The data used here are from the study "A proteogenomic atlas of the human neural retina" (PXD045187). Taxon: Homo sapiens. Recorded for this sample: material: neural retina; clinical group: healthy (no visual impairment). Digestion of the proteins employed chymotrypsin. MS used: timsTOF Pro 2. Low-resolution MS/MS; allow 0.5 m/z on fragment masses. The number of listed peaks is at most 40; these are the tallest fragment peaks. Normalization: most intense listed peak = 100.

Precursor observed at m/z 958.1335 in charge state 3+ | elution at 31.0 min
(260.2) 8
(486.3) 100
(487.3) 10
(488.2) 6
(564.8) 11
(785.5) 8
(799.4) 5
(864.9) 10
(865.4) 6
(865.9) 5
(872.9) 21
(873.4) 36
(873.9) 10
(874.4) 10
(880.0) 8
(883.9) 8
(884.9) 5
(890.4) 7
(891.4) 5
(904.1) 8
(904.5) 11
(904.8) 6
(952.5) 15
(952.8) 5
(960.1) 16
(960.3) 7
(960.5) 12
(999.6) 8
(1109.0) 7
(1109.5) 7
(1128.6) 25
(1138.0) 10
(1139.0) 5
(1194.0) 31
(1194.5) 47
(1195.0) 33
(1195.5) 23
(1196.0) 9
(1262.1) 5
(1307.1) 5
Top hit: TTFPRPVTVEPM[Oxidation]DQLDDEEGLPEKL
Confidence: 90%
Modifications: oxidation on M12 | Formula: C125H198N30O45S | Precursor mass error: -2.1 ppm | Explained intensity: 51% | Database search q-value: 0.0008 | Source protein: Non-POU domain-containing octamer-binding protein (NONO, Q15233) | Protein positions: 216-240 | Neutral mass: 2871.379 Da | Residues whose order the peaks leave open: T1-F3, P4-V7, T8-V9, P11-L15, D16-E18, P22-E23, K24-L25
Annotated peaks:
260.2,y2
486.3,y4
487.3,y4+i
564.8,b10^2
785.5,y7
799.4,b7
864.9,b15^2
872.9,y15^2
952.5,precursor-H2O^3
999.6,b9
1109.5,b19^2
1128.6,b10
1138.0,b20^2
1194.5,b21^2
1262.1,y22^2
1307.1,b23^2